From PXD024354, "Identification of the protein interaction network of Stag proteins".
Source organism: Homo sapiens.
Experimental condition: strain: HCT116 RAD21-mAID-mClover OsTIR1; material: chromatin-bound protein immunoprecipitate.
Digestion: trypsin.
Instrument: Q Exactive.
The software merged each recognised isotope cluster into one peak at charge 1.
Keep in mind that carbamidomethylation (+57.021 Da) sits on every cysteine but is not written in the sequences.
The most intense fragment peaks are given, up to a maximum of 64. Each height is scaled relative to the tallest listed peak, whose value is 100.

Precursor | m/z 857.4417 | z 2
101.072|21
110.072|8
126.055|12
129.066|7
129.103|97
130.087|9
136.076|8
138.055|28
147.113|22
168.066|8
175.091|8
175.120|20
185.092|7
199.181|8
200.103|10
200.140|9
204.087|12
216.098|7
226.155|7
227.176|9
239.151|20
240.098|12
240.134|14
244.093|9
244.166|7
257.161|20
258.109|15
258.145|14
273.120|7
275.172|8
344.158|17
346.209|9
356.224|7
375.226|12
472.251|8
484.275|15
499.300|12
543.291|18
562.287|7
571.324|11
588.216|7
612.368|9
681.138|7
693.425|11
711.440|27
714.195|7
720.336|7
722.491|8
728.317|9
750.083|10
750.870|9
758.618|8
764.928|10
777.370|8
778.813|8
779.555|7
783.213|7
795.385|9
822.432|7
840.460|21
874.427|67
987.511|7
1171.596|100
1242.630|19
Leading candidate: AKGSQAPSLPNTSEAQK, very high
Formula: C71H120N22O27
Monoisotopic mass: 1712.8693 Da
Precursor error: -0.3 ppm
Matched intensity: 58%
Bond coverage: 11 of 16
Protein match: Probable ATP-dependent RNA helicase DDX10 (DDX10, Q13206)
Protein positions: 599-615
Organism: Homo sapiens
Neutral mass: 1712.869 Da
Matched peaks: 147.113 (y1), 275.172 (y2), 346.209 (y3), 562.287 (y5), 777.370 (y7), 874.427 (y8), 987.511 (y9), 1171.596 (y11), 1242.630 (y12), 200.140 (b2), 257.161 (b3), 472.251 (b5), 543.291 (b6), 840.460 (b9), 129.103 (y1-H2O), 130.087 (y1-NH3), 258.145 (y2-NH3), 239.151 (b3-H2O), 240.134 (b3-NH3), 185.092 (int PS), 200.103 (int QA), 216.098 (int SQ), 273.120 (int GSQ), 344.158 (int GSQA), 101.072 (immonium Q)